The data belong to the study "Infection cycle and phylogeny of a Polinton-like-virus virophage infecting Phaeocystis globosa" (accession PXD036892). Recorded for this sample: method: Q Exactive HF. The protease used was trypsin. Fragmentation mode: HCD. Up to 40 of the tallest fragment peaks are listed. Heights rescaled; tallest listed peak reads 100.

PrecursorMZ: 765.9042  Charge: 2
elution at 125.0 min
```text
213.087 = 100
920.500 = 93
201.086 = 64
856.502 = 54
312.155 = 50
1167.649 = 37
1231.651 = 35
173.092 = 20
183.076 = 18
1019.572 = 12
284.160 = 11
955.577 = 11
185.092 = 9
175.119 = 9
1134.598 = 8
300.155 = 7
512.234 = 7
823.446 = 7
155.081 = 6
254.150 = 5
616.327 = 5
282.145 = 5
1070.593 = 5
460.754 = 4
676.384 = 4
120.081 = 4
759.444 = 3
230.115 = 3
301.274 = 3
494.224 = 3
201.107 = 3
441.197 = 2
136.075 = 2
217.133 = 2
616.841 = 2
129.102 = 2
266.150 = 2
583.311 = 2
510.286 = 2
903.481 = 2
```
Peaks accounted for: {"immonium F": 120.081, "a2+": 173.092, "y1+": 175.119, "b2-H2O+": 183.076, "internal PD-CO": 185.092, "b2+": 201.086, "internal PD": 213.087, "b3-H2O+": 282.145, "b3+": 300.155, "internal VPD": 312.155, "y7++": 460.754, "b5-H2O+": 494.224, "y8++": 510.286, "b5+": 512.234, "y10++": 616.327, "y5+": 676.384, "y6+": 823.446, "y7-CH4SO+": 856.502, "y7-NH3+": 903.481, "y7+": 920.500, "y8-CH4SO+": 955.577, "y8+": 1019.572, "y9-CH4SO+": 1070.593, "y9+": 1134.598, "y10-CH4SO+": 1167.649, "y10+": 1231.651}
Peptide matches:
1. EAVPDVPFQM[Oxidation]LLR (prob. 0.99)
Modified residues: oxidation on M10 | Precursor error: +1.7 ppm | Bond coverage: 8 of 12 | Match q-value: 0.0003 | Observed mass: 1529.794 Da